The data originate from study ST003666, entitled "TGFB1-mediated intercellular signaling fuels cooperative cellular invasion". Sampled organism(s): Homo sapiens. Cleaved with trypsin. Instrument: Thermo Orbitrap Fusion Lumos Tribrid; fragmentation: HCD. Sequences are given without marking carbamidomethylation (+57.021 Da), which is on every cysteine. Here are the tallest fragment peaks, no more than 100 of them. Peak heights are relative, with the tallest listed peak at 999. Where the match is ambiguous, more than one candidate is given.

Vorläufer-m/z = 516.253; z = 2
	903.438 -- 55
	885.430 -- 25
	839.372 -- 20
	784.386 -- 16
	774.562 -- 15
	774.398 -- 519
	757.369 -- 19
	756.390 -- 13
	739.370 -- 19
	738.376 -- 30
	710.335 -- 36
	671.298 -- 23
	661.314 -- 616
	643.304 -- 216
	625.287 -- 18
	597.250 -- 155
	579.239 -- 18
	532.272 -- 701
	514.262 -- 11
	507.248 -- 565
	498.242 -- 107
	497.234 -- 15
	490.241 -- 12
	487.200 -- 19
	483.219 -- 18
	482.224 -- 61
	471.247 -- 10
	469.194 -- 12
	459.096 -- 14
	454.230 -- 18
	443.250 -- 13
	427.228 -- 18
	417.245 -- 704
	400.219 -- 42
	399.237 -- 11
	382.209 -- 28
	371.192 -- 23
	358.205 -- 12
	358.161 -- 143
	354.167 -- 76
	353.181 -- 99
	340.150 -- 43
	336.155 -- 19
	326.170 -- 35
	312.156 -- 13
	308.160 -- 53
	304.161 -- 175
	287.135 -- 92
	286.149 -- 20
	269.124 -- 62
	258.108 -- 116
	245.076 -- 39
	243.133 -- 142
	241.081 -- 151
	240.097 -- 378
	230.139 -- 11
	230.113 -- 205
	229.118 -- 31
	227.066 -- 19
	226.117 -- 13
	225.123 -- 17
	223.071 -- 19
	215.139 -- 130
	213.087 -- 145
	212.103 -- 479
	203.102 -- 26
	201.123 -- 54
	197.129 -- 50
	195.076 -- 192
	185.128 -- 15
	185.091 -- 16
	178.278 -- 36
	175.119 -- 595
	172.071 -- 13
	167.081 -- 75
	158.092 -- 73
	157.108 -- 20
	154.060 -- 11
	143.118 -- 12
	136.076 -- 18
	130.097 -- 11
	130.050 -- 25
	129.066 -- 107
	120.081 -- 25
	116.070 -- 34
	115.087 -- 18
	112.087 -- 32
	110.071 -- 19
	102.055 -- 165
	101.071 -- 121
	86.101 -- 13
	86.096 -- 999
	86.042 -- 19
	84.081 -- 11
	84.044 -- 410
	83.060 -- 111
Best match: QELEDLER
Chance of being right: 0.99
Modifications: none | Calculated mass: 1030.4931 Da | Share of listed intensity explained: 79% | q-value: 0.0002 | Species: Homo sapiens | Measured neutral mass: 1030.491 Da | Residues whose order the peaks leave open: none
Peak labels: imm E-H2O at 84.044; imm L/I at 86.096; a1 at 101.071; imm E at 102.055; imm R-NH3 at 112.087; y1-H2O at 157.108; y1-NH3 at 158.092; y1 at 175.119; int DL-CO at 201.123; int EL-CO at 215.139; int EL-H2O at 225.123; int ED-H2O at 227.066; int DL at 229.118; a2 at 230.113; b2-H2O at 240.097; b2-NH3 at 241.081; int EL at 243.133; int ED at 245.076; b2 at 258.108; y2-H2O at 286.149; y2-NH3 at 287.135; y2 at 304.161; int LED-H2O at 340.150; b3-H2O at 353.181; b3-NH3 at 354.167; int LED at 358.161; b3 at 371.192; y3-H2O at 399.237; y3-NH3 at 400.219; y3 at 417.245; int LEDL at 471.247; b4-H2O at 482.224; int ELED at 487.200; parent-H2O++ at 507.248; y4-H2O at 514.262; y4 at 532.272; b5-H2O at 597.250; y5-H2O at 643.304; y5 at 661.314; b6-H2O at 710.335; y6-H2O at 756.390; y6-NH3 at 757.369; y6 at 774.398; b7-H2O at 839.372; y7-H2O at 885.430; y7 at 903.438